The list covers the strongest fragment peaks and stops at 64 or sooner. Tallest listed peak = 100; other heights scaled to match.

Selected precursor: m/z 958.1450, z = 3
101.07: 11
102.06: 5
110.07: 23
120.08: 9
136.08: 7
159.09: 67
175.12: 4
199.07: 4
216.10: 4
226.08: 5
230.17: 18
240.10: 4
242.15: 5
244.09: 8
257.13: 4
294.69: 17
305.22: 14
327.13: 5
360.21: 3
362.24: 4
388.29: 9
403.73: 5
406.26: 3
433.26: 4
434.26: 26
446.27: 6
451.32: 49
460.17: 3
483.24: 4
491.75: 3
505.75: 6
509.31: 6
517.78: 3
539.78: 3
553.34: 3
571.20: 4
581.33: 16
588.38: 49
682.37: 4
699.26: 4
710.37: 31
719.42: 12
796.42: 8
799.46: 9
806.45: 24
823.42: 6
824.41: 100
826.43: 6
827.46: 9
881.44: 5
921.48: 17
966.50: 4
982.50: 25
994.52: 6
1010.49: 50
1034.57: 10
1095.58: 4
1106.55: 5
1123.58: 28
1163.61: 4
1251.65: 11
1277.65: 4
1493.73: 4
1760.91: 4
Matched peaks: 824.41 b4, 159.09 imm W, 1010.49 b5, 451.32 y1, 588.38 y2, 710.37 b3, 1123.58 b6, 434.26 b1, 982.50 a5, 806.45 y4, 110.07 imm H, 294.69 y2(2+), 921.48 y5, 581.33 b2, 305.22 tag ion, 719.42 y3, 1251.65 b7, 101.07 imm Q, 1034.57 y6, 120.08 imm F, 796.42 a4, 244.09 internal-EN, 403.73 y4(2+), 226.08 internal-EN-18, 242.15 internal-LQ, 1106.55 b6-17, 102.06 imm E, 257.13 internal-QQ, 682.37 a3, 1095.58 a6, 216.10 internal-QS, 1493.73 y10, 1277.65 y8, 1163.61 y7, 360.21 y3(2+), 553.34 a2, 406.26 a1, 460.17 internal-SENE, 517.78 y6(2+)
Putative IDs: {"[TMTpro]-EFENWLQQSENELDSMHK[TMTpro]": "99%"}
Mods: a TMTpro tag on the N-terminus and a TMTpro tag on K18
Theoretical neutral mass: 2871.3995 Da
Bonds covered: 16 of 17
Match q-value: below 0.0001
From protein: Microtubule-actin cross-linking factor 1, isoforms 1/2/3/4 (Macf1, Q9QXZ0)
Taxon: Mus musculus
Precursor neutral mass: 2871.413 Da
Residues the ladder does not order: S9-E10

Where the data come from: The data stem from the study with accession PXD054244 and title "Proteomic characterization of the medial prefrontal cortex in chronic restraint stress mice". The sample is from Mus musculus. Recorded for this sample: material: medial prefrontal cortex. Digestion enzyme: trypsin. These spectra were measured on Orbitrap Fusion Lumos.